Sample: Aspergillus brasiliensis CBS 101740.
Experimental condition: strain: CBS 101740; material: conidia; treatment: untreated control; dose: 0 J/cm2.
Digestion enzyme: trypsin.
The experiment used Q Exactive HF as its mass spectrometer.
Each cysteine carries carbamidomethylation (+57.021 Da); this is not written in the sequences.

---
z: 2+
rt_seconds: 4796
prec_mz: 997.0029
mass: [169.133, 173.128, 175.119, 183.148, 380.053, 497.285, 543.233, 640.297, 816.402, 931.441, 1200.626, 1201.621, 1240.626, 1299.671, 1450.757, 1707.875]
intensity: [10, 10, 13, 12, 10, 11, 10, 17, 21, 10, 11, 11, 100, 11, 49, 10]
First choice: LDGEQPIPVLDFGDAGPPR - 0.90
Modifications: none
Formula: C89H137N23O29
Theoretical neutral mass: 1991.9953 Da
Intensity explained: 76%
Backbone bonds with an ion: 8 of 18
Protein match: Sec23/Sec24 family protein (ASPBRDRAFT_43394, A0A1L9UJW3)
Organism: Aspergillus brasiliensis
Neutral mass: 1991.991 Da
Order not shown by the fragments: L1-G3, E4-Q5, P8-L10, F12-D14, A15-P18
Matched peaks: [(175.119, "y1"), (497.285, "y5"), (543.233, "b5"), (640.297, "b6"), (816.402, "y8"), (931.441, "y9"), (1240.626, "y12"), (1450.757, "y14"), (1707.875, "y16")]